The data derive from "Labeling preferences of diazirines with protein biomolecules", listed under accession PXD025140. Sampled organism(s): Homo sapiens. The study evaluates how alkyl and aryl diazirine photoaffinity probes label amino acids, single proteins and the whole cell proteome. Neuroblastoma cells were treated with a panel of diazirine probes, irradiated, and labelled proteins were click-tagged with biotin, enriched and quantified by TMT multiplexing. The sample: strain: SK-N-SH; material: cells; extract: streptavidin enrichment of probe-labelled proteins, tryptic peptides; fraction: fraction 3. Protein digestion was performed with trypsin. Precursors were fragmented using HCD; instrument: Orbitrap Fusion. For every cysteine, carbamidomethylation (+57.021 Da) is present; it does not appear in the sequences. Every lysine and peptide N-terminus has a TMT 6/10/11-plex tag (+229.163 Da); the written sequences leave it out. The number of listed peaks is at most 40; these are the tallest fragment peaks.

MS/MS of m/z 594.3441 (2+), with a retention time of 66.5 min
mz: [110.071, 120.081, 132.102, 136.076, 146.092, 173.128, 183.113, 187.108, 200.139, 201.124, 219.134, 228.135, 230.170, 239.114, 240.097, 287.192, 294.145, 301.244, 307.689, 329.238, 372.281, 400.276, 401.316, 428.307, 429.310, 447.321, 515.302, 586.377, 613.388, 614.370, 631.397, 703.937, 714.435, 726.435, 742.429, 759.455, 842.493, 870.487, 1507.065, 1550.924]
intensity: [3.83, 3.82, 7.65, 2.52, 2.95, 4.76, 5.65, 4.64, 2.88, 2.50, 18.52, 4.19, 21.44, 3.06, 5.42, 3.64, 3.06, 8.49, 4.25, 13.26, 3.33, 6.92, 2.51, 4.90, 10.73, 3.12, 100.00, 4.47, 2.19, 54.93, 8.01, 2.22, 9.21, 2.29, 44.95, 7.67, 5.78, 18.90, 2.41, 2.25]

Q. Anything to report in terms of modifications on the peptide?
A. None.

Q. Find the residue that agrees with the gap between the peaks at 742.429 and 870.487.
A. Observed 128.058, residue mass 128.059, matched to glutamine (Q).

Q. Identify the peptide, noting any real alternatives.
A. GIDVQQVSL
Assignment confidence: confident
Alternative assignments: none

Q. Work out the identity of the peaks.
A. 132.102 [y1+] | 187.108 [internal VS] | 200.139 [internal VQ-CO] | 201.124 [y2-H2O+] | 219.134 [y2+] | 228.135 [internal VQ] | 230.170 [cleaved tag] | 287.192 [b1+] | 372.281 [a2+] | 400.276 [b2+] | 515.302 [b3+] | 586.377 [a4+] | 614.370 [b4+] | 714.435 [a5+] | 742.429 [b5+] | 842.493 [a6+] | 870.487 [b6+]

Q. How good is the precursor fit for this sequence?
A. From the calculated m/z, 594.3453, an error of -2.0 ppm follows.

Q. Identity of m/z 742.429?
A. m/z 742.429 represents b5+, namely the first 5 residues (GIDVQ), charge 1+.